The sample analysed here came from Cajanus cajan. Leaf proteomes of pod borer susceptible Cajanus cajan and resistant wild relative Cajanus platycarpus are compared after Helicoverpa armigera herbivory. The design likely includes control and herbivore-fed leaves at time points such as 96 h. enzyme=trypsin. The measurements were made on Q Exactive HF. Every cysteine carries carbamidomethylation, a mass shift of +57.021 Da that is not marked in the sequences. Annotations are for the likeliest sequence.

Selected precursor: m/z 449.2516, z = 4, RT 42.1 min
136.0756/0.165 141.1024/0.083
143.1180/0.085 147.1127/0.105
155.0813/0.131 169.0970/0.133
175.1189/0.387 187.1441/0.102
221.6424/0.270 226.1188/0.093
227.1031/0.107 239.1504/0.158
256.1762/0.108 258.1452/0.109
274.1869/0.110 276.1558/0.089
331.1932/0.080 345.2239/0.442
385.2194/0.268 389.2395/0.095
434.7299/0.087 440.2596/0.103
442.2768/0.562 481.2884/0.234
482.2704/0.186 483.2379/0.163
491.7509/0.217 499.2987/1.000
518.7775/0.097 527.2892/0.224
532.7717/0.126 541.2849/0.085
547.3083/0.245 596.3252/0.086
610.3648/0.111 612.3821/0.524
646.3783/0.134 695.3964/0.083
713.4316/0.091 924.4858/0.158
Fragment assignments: 141.10 -> internal-PA-CO | 155.08 -> internal-GP | 169.10 -> internal-PA | 175.12 -> y1 | 221.64 -> y4(2+) | 226.12 -> internal-GPA | 227.10 -> internal-EP | 239.15 -> b2-NH3 | 256.18 -> b2 | 258.15 -> internal-KE | 274.19 -> y2 | 345.22 -> y3 | 385.22 -> b3 | 434.73 -> b7(2+) | 442.28 -> y4 | 482.27 -> b4 | 483.24 -> b8-NH3(2+) | 491.75 -> b8(2+) | 499.30 -> y5 | 532.77 -> b9-NH3(2+) | 541.28 -> b9(2+) | 610.36 -> b5 | 612.38 -> y6 | 713.43 -> y7
Possible sequences:
* VREPKEENVTLGPAVR (0.99)
Elemental formula: C77H132N24O25
Calculated monoisotopic mass: 1792.9795 Da
Error: -1.3 ppm
Intensity explained: 73%
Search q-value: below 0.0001
Neutral mass: 1792.977 Da
Order not shown by the fragments: V1-R2